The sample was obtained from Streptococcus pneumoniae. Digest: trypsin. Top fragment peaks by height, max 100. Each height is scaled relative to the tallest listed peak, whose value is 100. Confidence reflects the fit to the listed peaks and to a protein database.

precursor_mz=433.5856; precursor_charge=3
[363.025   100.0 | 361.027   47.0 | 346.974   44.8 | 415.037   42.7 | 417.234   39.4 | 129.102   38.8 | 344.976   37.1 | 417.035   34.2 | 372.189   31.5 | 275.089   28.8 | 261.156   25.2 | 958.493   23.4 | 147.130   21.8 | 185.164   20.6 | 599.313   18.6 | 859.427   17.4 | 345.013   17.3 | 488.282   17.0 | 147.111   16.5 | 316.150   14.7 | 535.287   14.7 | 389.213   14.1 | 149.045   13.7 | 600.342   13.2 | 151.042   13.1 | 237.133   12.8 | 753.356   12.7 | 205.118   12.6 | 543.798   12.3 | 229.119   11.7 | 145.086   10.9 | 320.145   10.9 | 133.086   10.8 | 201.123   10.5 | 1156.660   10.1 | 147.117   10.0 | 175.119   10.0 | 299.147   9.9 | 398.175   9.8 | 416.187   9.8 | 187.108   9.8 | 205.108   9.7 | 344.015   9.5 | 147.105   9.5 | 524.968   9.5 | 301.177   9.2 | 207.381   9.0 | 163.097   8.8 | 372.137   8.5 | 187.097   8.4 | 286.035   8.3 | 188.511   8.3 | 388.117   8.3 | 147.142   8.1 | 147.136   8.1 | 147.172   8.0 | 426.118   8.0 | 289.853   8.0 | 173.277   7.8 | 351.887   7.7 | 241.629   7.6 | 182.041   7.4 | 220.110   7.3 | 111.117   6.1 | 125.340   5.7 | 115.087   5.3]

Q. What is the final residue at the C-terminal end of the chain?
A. Lysine, i.e. K.

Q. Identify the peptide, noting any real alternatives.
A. VIKVENQVQGGK - 99%

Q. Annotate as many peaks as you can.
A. 129.102 y1-H2O+, 372.189 y4-NH3+, 261.156 y3+, 958.493 y9+, 185.164 a2+, 599.313 y6-NH3+, 859.427 y8+, 488.282 y5+, 147.111 y1+, 535.287 y10-NH3++, 389.213 y4+, 600.342 y11++, 543.798 y10++, 187.108 y2-NH3+